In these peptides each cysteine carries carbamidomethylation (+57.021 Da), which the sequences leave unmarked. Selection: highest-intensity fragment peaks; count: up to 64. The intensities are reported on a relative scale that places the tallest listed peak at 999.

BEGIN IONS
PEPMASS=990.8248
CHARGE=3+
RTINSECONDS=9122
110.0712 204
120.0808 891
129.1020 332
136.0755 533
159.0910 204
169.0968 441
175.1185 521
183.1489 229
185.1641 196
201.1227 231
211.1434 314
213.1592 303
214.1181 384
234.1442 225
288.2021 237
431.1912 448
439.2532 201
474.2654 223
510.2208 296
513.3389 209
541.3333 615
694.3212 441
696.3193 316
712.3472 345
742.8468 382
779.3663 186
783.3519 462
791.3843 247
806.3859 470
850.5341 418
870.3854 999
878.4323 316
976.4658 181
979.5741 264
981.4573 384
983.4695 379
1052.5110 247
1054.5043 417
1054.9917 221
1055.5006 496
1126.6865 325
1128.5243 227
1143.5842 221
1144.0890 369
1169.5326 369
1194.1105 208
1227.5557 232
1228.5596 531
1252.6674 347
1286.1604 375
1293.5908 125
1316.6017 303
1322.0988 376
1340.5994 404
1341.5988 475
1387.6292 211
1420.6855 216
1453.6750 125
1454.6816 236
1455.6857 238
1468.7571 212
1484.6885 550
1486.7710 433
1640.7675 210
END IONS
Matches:
#1 KIDLAPLVESADFSPAFDALSSSVM[+15.9949]ESK (prob. 0.99)
Modified residues: oxidation on M25; Calculated monoisotopic mass: 2969.4580 Da; Error: -1.8 ppm; Observed mass: 2969.453 Da
Fragment annotation: 234.1442 y2+ | 510.2208 y4+ | 696.3193 y6+ | 783.3519 y7+ | 870.3854 y8+ | 983.4695 y9+ | 1054.5043 y10+ | 1169.5326 y11+ | 1316.6017 y12+ | 1387.6292 y13+ | 694.3212 y13++ | 1484.6885 y14+ | 742.8468 y14++ | 541.3333 b5+ | 850.5341 b8+ | 979.5741 b9+ | 1252.6674 b12+ | 1486.7710 b14+ | 129.1020 y1-H2O+ | 806.3859 y8-CH4SO+ | 1420.6855 y14-CH4SO+ | 1468.7571 b14-H2O+ | 513.3389 a5+ | 431.1912 int. PAFD | 439.2532 int. PLVE | 120.0808 F immonium | 1055.5006 y10+ isotope
Likely also present: VNNGEAEFFPSHWINSYNAWMGELR, charge 3, m/z 990.12; its peaks: 175.1185 y1+ | 214.1181 b2+ | 288.2021 y2+ | 474.2654 y4+ | 791.3843 y6+ | 976.4658 y8+ | 1340.5994 y11+ | 1453.6750 y12+

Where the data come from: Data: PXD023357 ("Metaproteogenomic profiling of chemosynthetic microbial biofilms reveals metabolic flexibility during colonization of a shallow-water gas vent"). Recorded for this sample: organism: microbial mat metagenome (Epsilon- and Gammaproteobacteria); material: filamentous microbial biofilm; setting: shallow-water marine gas vent, about 3 m depth; extract: total protein, Laemmli buffer and urea, in-gel trypsin digest; method: label-free nanoLC-MS/MS, C18, Q Exactive HF, data-dependent acquisition. The digesting enzyme was trypsin.